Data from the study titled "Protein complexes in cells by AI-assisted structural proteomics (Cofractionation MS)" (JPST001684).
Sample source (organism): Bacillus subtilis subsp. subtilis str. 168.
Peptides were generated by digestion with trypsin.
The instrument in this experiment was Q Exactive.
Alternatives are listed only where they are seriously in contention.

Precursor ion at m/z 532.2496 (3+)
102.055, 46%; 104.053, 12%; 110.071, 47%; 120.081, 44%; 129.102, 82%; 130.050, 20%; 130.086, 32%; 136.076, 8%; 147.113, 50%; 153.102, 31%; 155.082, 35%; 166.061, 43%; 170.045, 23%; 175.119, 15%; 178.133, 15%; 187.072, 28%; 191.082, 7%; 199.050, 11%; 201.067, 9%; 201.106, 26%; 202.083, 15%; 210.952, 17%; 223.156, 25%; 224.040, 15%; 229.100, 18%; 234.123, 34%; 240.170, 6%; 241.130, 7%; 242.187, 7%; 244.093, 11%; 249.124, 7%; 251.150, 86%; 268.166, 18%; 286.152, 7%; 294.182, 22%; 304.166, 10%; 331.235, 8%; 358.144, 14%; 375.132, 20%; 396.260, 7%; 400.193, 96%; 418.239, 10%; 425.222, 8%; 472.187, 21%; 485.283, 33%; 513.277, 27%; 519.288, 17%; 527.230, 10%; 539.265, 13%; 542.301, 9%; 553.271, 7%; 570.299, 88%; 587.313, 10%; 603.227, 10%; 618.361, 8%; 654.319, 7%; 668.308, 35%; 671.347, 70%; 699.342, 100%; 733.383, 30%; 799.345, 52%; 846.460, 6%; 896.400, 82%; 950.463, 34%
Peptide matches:
1. RENLGEPMENMFK (confidence 99%)
Monoisotopic mass: 1593.7279 Da; Explained intensity: 57%; Cleavages seen: 11 of 12; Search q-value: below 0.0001; From protein: UDP-N-acetylglucosamine 2-epimerase (mnaA, P39131); Protein positions: 209-221; Organism: Bacillus subtilis; Observed mass: 1593.727 Da; Order not shown by the fragments: R1-E2
Marked peaks:
102.055, 46% "imm(E)"; 104.053, 12% "imm(M)"; 110.071, 47% "unknown"; 120.081, 44% "imm(F)"; 129.102, 82% "y1-H2O+"; 130.050, 20% "unknown"; 130.086, 32% "y1-NH3+"; 136.076, 8% "unknown"; 147.113, 50% "y1+"; 153.102, 31% "unknown"; 155.082, 35% "unknown"; 166.061, 43% "unknown"; 170.045, 23% "unknown"; 175.119, 15% "unknown"; 178.133, 15% "unknown"; 187.072, 28% "unknown"; 191.082, 7% "unknown"; 199.050, 11% "unknown"; 201.067, 9% "unknown"; 201.106, 26% "unknown"; 202.083, 15% "unknown"; 210.952, 17% "unknown"; 223.156, 25% "unknown"; 224.040, 15% "unknown"; 229.100, 18% "unknown"; 234.123, 34% "unknown"; 240.170, 6% "unknown"; 241.130, 7% "unknown"; 242.187, 7% "unknown"; 244.093, 11% "unknown"; 249.124, 7% "unknown"; 251.150, 86% "unknown"; 268.166, 18% "unknown"; 286.152, 7% "b2+"; 294.182, 22% "y2+"; 304.166, 10% "unknown"; 331.235, 8% "unknown"; 358.144, 14% "EPM internal"; 375.132, 20% "MEN internal"; 396.260, 7% "unknown"; 400.193, 96% "b3+"; 418.239, 10% "unknown"; 425.222, 8% "y3+"; 472.187, 21% "PMEN internal"; 485.283, 33% "a4+"; 513.277, 27% "b4+"; 519.288, 17% "unknown"; 527.230, 10% "unknown"; 539.265, 13% "y4+"; 542.301, 9% "a5+"; 553.271, 7% "b5-NH3+"; 570.299, 88% "b5+"; 587.313, 10% "unknown"; 603.227, 10% "PMENM internal"; 618.361, 8% "unknown"; 654.319, 7% "unknown"; 668.308, 35% "y5+"; 671.347, 70% "a6+"; 699.342, 100% "b6+"; 733.383, 30% "unknown"; 799.345, 52% "y6+"; 846.460, 6% "unknown"; 896.400, 82% "y7+"; 950.463, 34% "unknown"